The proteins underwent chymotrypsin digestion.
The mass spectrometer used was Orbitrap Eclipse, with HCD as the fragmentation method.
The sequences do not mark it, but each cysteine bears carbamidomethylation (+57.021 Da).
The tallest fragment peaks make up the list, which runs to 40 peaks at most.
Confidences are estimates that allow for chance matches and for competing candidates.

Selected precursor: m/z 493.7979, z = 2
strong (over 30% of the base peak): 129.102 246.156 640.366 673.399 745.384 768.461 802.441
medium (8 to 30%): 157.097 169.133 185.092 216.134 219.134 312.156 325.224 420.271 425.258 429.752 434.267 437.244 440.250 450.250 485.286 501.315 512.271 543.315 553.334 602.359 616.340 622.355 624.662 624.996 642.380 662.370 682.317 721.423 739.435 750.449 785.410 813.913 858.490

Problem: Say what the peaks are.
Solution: 219.13 -> y2 +VT; 662.37 -> y6; 858.49 -> y8 +PV; 429.75 -> y8++; 325.22 -> b3 +KPV; 440.25 -> b4 +D; 553.33 -> b5 +L; 640.37 -> b6 +S; 768.46 -> b7 +K; 622.36 -> b6-H2O; 750.45 -> b7-H2O; 425.26 -> b8-H2O++; 485.29 -> precursor-NH3++; 312.16 -> PVD internal; 512.27 -> PVDLS internal

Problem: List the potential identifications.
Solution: KPVDLSKVT
Confidence: 0.99

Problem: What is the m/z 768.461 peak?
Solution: m/z 768.461 is b7: the first 7 residues (KPVDLSK), charge 1+.

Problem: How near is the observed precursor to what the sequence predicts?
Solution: The calculated value is m/z 493.7977, and the resulting error is +0.5 ppm.

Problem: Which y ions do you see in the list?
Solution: y2, y6 and y8.

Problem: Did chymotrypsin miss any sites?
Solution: Yes: after L5 (1 in all).